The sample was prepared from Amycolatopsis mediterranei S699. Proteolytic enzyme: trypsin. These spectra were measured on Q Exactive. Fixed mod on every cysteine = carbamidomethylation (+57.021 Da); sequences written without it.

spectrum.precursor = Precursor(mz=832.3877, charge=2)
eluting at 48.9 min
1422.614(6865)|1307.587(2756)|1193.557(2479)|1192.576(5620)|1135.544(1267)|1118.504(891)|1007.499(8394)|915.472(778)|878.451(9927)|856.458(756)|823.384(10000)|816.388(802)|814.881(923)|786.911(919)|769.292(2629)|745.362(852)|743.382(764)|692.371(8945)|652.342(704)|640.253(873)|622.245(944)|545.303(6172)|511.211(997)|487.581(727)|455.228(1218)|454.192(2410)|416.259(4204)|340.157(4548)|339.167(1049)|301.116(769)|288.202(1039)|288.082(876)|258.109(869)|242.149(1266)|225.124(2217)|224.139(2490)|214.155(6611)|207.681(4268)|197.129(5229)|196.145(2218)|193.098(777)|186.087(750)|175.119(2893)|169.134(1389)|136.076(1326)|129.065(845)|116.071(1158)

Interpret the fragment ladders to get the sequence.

A neutral mass of 1662.761 Da follows from the precursor at m/z 832.3877 with charge 2+.

The y-ion series, read from the C-terminus, with a start of 19.018 (water plus a proton):
y1 175.119: +156.101 = R
y2 288.202: +113.083 = L/I
y3 416.259: +128.057 = Q
y4 545.303: +129.044 = E
y5 692.371: +147.068 = F
y6 878.451: +186.080 = W
y7 1007.499: +129.048 = E
y8 1135.544: +128.045 = Q
y9 1192.576: +57.032 = G
y10 1307.587: +115.011 = D
y11 1422.614: +115.027 = D
Whole peptide (MH+) minus the last y ion: 241.15 = a mass that would fit L/I + Q

The steps fix [241.15]DDGQEWFEQLR, where a mass stands for residues that they leave open. Any L could be I.

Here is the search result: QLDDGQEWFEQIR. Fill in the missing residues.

Gap 241.15 -> QL (241.143)
Whole peptide: calculated 1662.764 Da, measured 1662.761.

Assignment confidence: almost certain
What each peak is:
ion	m/z
y1	175.12
int(GQ)	186.09
a2	214.16
b2-H2O	224.14
b2-NH3	225.12
b2	242.15
int(QE)	258.11
int(DDG)	288.08
y2	288.20
int(DGQ)	301.12
b3-H2O	339.17
y3	416.26
b4-H2O	454.19
b5-H2O	511.21
y4	545.30
b6-NH3	640.25
y5	692.37
b7-NH3	769.29
precursor-H2O++	823.38
y6	878.45
y7	1007.50
y8	1135.54
y9	1192.58
y10	1307.59
y11	1422.61